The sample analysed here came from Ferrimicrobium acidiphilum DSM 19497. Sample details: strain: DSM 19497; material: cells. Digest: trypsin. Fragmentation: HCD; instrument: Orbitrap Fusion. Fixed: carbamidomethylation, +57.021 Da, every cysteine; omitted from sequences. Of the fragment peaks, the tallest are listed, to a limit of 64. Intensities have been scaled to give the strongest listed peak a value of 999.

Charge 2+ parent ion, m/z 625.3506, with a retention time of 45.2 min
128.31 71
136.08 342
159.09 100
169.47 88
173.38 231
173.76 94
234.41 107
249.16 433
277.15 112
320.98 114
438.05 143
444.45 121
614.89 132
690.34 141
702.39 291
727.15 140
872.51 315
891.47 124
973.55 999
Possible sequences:
#1 YLTGLDWLIR, probability 90%
Mods: none; Molecular formula: C60H92N14O15; Precursor error: -0.0 ppm; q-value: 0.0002; Organism: Ferrimicrobium acidiphilum; Stretches of unproven order: Y1-L2, G4-L5, D6-R10
Peak assignments: y8+ 973.55 | a2+ 249.16 | imm. Y 136.08 | y7+ 872.51 | y5+ 702.39 | b2+ 277.15 | imm. W 159.09